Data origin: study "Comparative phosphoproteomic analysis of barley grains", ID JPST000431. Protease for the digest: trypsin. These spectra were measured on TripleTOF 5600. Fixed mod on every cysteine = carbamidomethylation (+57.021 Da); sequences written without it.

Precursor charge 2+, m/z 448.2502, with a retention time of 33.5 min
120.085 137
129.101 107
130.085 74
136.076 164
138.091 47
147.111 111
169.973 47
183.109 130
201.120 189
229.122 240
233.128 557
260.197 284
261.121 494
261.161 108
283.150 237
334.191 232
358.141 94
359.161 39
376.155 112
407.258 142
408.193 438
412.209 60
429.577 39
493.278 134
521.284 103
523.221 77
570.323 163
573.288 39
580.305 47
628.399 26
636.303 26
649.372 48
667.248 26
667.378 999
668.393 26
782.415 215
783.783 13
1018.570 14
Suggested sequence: IDPYFLK [0.99]
Formula: C45H66N8O11; Theoretical neutral mass: 894.4851 Da; Precursor mass error: +0.8 ppm; Share of listed intensity explained: 73%
Matched peaks:
ion	m/z
y5+	667.378
int. PY-CO	233.128
int. PY	261.121
int. PYF	408.193
y2+	260.197
b2+	229.122
y5++	334.191
y6+	782.415
a2+	201.120
imm. Y	136.076
y4+	570.323
y3+	407.258
y1+	147.111
y1-H2O+	129.101
y1-NH3+	130.085
b5+	636.303